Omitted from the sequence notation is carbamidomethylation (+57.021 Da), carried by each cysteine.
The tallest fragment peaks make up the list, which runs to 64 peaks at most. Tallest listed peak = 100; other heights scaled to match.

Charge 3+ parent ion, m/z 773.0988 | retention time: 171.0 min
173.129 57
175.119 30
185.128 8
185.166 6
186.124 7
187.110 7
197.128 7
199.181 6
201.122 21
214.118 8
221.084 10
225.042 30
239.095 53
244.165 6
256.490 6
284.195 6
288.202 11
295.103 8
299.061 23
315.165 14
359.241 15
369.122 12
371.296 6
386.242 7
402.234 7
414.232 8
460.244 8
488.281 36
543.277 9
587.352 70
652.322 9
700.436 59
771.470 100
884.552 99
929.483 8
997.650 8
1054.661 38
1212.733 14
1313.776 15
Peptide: SLNVESNFITGTGILALVEALR [0.99]
Precursor mass error: +2.4 ppm
Intensity explained: 75%
From protein: Tropomodulin-2 (Tmod2, Q9JKK7)
Taxon: Mus musculus
Measured neutral mass: 2316.275 Da
Order taken from the database: S1-L2, S6-I9, G11-T12
Matched peaks:
173.129 57 a2
175.119 30 y1
185.128 8 int(LA)
185.166 6 unknown
186.124 7 int(NV-CO)
187.110 7 unknown
197.128 7 unknown
199.181 6 unknown
201.122 21 b2
214.118 8 int(NV)
221.084 10 unknown
225.042 30 unknown
239.095 53 unknown
244.165 6 unknown
256.490 6 unknown
284.195 6 int(GIL)
288.202 11 y2
295.103 8 unknown
299.061 23 unknown
315.165 14 b3
359.241 15 y3
369.122 12 unknown
371.296 6 unknown
386.242 7 y7++
402.234 7 unknown
414.232 8 b4
460.244 8 unknown
488.281 36 y4
543.277 9 b5
587.352 70 y5
652.322 9 unknown
700.436 59 y6
771.470 100 y7
884.552 99 y8
929.483 8 unknown
997.650 8 y9
1054.661 38 y10
1212.733 14 y12
1313.776 15 y13

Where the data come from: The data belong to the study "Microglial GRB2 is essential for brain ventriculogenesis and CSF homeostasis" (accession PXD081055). The sample material stems from Mus musculus. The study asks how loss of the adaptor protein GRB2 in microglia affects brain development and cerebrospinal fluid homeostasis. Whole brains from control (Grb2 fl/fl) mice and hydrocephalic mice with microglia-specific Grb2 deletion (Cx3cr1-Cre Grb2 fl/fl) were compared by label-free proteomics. Recorded for this sample: material: whole brain; genotype: microglia-specific Grb2 knockout (Cx3cr1-Cre Grb2 fl/fl); health: hydrocephalus. Cleaved with trypsin. Acquisition: HCD on Q Exactive Plus.